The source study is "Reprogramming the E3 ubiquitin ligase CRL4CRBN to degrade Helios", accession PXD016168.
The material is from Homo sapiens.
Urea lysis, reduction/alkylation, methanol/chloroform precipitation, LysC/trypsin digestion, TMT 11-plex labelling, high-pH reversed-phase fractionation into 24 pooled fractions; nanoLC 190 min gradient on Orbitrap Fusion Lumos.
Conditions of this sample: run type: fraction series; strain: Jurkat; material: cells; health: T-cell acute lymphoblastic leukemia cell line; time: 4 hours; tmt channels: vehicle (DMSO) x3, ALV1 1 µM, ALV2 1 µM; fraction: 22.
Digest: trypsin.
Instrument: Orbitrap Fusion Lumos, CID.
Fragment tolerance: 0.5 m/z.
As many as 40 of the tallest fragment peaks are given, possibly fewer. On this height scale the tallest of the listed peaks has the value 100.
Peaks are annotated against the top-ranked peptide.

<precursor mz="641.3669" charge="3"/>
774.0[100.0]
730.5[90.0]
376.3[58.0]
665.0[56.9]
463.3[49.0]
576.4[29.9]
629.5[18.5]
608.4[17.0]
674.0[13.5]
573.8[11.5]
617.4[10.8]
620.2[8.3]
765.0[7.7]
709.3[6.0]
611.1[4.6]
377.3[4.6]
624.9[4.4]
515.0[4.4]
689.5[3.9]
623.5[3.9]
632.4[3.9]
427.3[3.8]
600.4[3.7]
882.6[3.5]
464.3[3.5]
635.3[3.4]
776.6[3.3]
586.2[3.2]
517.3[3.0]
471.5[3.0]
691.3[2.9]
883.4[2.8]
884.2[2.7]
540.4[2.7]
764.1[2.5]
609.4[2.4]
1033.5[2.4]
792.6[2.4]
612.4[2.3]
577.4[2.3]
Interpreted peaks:
ion	m/z
y1	376.3
y1 13C	377.3
y2	463.3
y2 13C	464.3
b8 2+	517.3
b9 2+	573.8
y3	576.4
y3 13C	577.4
b10-H2O 2+	608.4
b10 2+	617.4
b11-H2O 2+	665.0
b11 2+	674.0
y4	689.5
b12 2+	730.5
b13 2+	774.0
y5	776.6
b8	1033.5
Likeliest peptide: [+229.1629]-DSQLSSADLSLISK[+229.1629]
Probability correct: 0.99
PTMs: a TMT 6/10/11-plex tag on the N-terminus and a TMT 6/10/11-plex tag on K14 | Elemental formula: C77[13C]8H146N18[15N]2O29 | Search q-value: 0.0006 | Protein match: Protein phosphatase Slingshot homolog 2 (SSH2, Q76I76) | Protein positions: 1178-1191 | Protein's organism: Homo sapiens | Measured neutral mass: 1921.079 Da | Order not fixed by the main ion series: D1-D8